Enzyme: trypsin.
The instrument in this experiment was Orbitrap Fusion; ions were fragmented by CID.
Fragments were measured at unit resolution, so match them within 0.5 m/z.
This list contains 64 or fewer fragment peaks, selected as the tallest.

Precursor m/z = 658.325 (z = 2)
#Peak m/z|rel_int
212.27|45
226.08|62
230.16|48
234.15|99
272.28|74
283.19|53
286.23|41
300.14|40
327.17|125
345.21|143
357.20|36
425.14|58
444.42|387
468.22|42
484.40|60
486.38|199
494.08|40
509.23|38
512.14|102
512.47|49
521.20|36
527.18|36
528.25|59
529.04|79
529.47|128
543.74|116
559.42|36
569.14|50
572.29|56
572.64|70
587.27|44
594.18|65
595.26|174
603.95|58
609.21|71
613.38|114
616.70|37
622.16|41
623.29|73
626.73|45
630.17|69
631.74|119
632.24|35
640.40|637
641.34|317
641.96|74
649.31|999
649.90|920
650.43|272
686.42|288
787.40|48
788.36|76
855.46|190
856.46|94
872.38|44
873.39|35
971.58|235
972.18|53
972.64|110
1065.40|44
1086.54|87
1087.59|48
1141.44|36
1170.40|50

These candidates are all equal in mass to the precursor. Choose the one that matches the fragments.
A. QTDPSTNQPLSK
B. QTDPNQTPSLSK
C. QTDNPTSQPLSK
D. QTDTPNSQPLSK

Option A.

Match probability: 0.99
Assigned peaks:
212.27	b2-H2O
230.16	b2
234.15	y2
327.17	b3-H2O
345.21	b3
425.14	b4-NH3
444.42	y4
486.38	y9(2+)
512.14	b5-NH3
543.74	y10(2+)
572.29	y5
613.38	b6-NH3
630.17	b6
649.31	p-H2O(2+)
686.42	y6
787.40	y7
855.46	b8-NH3
872.38	b8
971.58	y9
1086.54	y10
1087.59	y10 isotope